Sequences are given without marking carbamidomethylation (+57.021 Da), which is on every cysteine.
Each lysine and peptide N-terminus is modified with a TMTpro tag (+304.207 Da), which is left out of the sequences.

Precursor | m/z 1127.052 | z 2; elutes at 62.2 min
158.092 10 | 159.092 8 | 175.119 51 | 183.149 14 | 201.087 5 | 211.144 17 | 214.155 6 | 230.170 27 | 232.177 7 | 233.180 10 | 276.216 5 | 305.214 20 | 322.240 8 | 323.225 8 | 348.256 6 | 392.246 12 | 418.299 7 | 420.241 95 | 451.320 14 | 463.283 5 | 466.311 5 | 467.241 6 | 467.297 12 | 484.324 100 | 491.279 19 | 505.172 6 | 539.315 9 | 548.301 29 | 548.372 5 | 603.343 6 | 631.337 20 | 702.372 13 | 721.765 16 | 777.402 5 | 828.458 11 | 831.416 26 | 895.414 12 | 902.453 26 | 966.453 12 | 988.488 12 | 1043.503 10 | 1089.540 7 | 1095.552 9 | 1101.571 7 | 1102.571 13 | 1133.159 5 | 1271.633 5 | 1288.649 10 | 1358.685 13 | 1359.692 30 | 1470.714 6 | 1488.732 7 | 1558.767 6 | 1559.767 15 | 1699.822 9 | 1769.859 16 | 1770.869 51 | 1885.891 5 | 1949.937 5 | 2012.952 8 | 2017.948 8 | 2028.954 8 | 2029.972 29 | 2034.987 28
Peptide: DAGM(ox)AEAWLCSQEPLVR - 0.99
Mods: oxidation on M4
Monoisotopic mass: 2252.0890 Da
Protein: Spectrin beta chain, non-erythrocytic 2 (Sptbn2, Q9QWN8)
Precursor neutral mass: 2252.089 Da
Fragment assignments: 158.092 [y1-NH3]; 159.092 [W immonium]; 175.119 [y1]; 183.149 [int(PL-CO)]; 201.087 [int(AE)]; 211.144 [int(PL)]; 305.214 [whole tag]; 392.246 [a1]; 420.241 [b1]; 463.283 [a2]; 466.311 [y4-H2O]; 467.297 [y4-NH3]; 484.324 [y4]; 491.279 [b2]; 505.172 [int(CSQE)]; 548.301 [b3]; 631.337 [b4-CH4SO]; 702.372 [b5-CH4SO]; 828.458 [y7]; 831.416 [b6-CH4SO]; 895.414 [b6]; 902.453 [b7-CH4SO]; 966.453 [b7]; 988.488 [y8]; 1101.571 [y9]; 1358.685 [y11]; 1470.714 [y12-NH3]; 1558.767 [y13]; 1769.859 [y16-CH4SO]

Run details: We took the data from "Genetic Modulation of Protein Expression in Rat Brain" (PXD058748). This sample is of Rattus norvegicus origin. Experimental condition: material: whole brain. The protease used was trypsin. The mass spectrometer used was Orbitrap Fusion, with HCD as the fragmentation method.